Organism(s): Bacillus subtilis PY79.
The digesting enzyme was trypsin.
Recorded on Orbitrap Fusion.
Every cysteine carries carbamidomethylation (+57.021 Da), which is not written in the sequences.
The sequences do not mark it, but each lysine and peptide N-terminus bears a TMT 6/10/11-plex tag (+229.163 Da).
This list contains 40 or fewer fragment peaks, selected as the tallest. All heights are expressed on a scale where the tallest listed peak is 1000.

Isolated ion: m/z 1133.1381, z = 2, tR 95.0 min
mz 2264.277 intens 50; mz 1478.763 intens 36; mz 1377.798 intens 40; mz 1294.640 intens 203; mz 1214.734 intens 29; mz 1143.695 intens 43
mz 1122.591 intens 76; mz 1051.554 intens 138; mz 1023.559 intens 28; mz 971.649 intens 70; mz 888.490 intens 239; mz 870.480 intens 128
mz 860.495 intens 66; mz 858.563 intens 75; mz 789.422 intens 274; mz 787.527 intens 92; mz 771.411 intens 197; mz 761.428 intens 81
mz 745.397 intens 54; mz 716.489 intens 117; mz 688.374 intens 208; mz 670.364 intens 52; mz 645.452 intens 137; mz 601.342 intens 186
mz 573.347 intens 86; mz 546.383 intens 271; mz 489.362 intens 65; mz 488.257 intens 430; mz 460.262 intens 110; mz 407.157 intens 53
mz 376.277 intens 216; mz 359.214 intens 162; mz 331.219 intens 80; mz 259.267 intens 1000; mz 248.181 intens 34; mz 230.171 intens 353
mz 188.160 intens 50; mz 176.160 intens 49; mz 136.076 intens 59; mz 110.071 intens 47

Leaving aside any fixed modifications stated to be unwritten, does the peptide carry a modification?
Modifications to report: none.

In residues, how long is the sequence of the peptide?
It has 18 residues.

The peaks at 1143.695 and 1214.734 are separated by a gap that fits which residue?
Taking the difference yields 71.039, in agreement with alanine (A), residue mass 71.037.

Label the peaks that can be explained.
{"y1 +K": 376.277, "y2 +L": 489.362, "y3 +G": 546.383, "y4 +V": 645.452, "y5 +A": 716.489, "y6 +A": 787.527, "y7 +A": 858.563, "y8 +I": 971.649, "y10 +GD": 1143.695, "y11 +A": 1214.734, "y12 +Y": 1377.798, "b1 +E": 359.214, "b2 +E": 488.257, "b3 +I": 601.342, "b4 +S": 688.374, "b5 +T": 789.422, "b6 +V": 888.490, "b7 +Y": 1051.554, "b8 +A": 1122.591, "b10 +GD": 1294.640, "b12 +IA": 1478.763, "b4-H2O": 670.364, "b5-H2O": 771.411, "b6-H2O": 870.480, "a1": 331.219, "a2": 460.262, "a3": 573.347, "a5": 761.428, "a6": 860.495, "a7": 1023.559, "internal-YAGD": 407.157, "Imm-Y": 136.076, "cleaved tag": 230.171}

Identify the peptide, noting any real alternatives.
EEISTVYAGDIAAAVGLK 99%

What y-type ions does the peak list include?
y1, y2, y3, y4, y5, y6, y7, y8, y10, y11 and y12.

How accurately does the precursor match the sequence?
Error -2.3 ppm vs. calculated m/z 1133.1408.